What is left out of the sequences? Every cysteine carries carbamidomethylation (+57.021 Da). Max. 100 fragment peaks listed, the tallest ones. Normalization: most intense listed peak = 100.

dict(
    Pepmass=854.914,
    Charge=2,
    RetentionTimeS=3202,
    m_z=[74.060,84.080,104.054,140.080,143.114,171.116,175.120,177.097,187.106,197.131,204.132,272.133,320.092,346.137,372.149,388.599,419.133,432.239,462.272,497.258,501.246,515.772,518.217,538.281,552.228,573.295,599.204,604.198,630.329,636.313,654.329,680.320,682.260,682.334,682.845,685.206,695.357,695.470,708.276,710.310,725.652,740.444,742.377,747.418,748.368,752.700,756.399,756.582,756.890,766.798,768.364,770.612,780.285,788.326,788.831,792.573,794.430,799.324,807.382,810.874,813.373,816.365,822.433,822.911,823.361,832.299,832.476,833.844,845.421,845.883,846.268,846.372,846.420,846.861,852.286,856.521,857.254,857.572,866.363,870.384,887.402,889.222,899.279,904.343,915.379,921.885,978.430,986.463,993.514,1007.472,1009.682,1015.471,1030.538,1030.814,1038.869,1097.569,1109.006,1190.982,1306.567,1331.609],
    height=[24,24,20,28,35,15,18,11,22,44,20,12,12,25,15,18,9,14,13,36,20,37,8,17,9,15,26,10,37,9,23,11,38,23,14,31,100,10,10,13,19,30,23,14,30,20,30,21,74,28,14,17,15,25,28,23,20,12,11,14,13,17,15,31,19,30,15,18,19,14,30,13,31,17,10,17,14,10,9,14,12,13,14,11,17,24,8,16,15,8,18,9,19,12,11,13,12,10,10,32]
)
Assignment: DVMGFEHVVPTHQGR
Confidence: 90%
Mods: none; Bond coverage: 6 of 14; Species: Haloferax mediterranei; Residues whose order the peaks leave open: D1-M3, G4-E6, H7-V8, P10-T11, H12-G14
Ions assigned:
175.120 y1
497.258 y4
695.357 y6
794.430 y7
1030.538 y9
515.772 y9^2
682.334 y12^2
346.137 b3
915.379 b8
1331.609 b12-H2O
187.106 a2
887.402 a8
74.060 Imm-T
104.054 Imm-M

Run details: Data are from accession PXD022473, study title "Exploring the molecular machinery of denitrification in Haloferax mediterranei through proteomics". The origin of the sample is Haloferax mediterranei ATCC 33500. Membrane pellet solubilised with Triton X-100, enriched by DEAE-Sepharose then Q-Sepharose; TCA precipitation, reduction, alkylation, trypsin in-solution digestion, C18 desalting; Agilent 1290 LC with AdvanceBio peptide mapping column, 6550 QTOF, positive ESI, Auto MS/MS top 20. The sample: strain: R-4 (ATCC 33500); material: membrane fraction (detergent micelles); genotype: wild type; treatment: anaerobic with 50 mM nitrate (denitrifying); time: 6 days anaerobic incubation; medium: 20% salt water with 0.5% yeast extract; extract: Triton X-100 solubilised membrane proteins; method: reversed-phase peptide LC, positive ESI QTOF, Auto MS/MS. The protein sample was treated with trypsin for digestion. Note that fragmentation was by CID.